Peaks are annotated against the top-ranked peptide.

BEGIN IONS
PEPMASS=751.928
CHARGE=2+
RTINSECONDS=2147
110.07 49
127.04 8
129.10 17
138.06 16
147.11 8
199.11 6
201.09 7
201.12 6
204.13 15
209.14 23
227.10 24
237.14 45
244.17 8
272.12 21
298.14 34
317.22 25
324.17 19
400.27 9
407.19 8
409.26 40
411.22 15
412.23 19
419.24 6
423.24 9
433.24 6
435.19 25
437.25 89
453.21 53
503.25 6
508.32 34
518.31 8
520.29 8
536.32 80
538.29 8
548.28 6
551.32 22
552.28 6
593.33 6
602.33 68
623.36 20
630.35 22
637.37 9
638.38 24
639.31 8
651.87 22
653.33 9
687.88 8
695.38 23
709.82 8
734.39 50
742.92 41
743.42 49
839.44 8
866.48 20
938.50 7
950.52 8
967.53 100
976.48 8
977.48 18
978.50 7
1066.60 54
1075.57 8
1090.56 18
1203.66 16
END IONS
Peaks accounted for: Imm-H = 110.07, y1-H2O+ = 129.10, y1+ = 147.11, b2+ = 201.12, VH-CO internal = 209.14, VH internal = 237.14, y2+ = 244.17, SVH internal = 324.17, y3+ = 400.27, a4+ = 409.26, b4-H2O+ = 419.24, SVHV internal = 423.24, b8++ = 433.24, b4+ = 437.25, HVTD internal = 453.21, a5+ = 508.32, b5-H2O+ = 518.31, b5+ = 536.32, y10-H2O++ = 593.33, y10++ = 602.33, b11++ = 630.35, b6+ = 637.37, y5+ = 638.38, y11++ = 651.87, y12++ = 695.38, b7-H2O+ = 734.39, precursor-H2O++ = 742.92, precursor-NH3++ = 743.42, y7+ = 866.48, y8+ = 967.53, y9+ = 1066.60, y10+ = 1203.66
Ranking:
- LSVHVTDLTHRPK (99%)
Chemical formula: C66H111N21O19
Share of listed intensity explained: 71%
Bonds covered: 10 of 12
Protein's organism: Homo sapiens

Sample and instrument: Biological source: Homo sapiens. The method of fragmentation was HCD.